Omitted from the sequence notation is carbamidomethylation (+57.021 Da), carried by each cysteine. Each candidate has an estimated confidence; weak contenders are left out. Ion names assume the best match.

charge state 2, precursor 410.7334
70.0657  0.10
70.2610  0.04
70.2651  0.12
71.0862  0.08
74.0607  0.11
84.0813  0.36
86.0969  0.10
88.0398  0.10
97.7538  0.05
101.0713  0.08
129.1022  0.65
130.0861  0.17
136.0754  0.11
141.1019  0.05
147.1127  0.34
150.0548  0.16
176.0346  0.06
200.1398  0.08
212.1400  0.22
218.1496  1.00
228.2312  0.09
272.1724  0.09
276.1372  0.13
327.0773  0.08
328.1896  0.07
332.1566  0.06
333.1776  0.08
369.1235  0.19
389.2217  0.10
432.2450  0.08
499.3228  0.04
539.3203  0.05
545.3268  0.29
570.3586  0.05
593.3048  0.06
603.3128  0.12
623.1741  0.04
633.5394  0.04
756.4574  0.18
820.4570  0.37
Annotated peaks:
- imm(K-NH3), 84.0813
- imm(L/I), 86.0969
- imm(D), 88.0398
- y(1)-H2O, 129.1022
- y(1)-NH3, 130.0861
- y(1), 147.1127
- y(2)-H2O, 200.1398
- b(2)-CH4SO, 212.1400
- y(2), 218.1496
- b(2), 276.1372
- y(3), 333.1776
- b(3), 389.2217
- y(4), 432.2450
- b(5)-CH4SO, 539.3203
- y(5), 545.3268
- b(5), 603.3128
- p, 820.4570
Best hit: M[Oxidation]KLVDAK [99%]
Monoisotopic mass: 819.4524 Da; Precursor error: -0.2 ppm; Matched intensity: 68%; Cleavages seen: 5 of 6; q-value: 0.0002; Neutral mass: 819.452 Da

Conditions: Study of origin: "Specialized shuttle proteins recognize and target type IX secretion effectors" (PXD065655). The sample under study is from Flavobacterium johnsoniae. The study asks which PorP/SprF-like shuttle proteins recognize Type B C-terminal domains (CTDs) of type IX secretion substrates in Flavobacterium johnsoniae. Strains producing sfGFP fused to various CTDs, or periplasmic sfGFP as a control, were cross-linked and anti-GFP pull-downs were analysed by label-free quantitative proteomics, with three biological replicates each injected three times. Experimental condition: strain: CJ1827 (streptomycin-resistant derivative of ATCC 17061); material: cell lysate; medium: Casitone Yeast Extract (CYE); extract: anti-GFP co-immunoprecipitation after DSSO cross-linking. Digestion protease: trypsin. Instrument | Q Exactive Plus. Processing: isotope clusters collapsed and converted to charge 1; other peaks left as measured.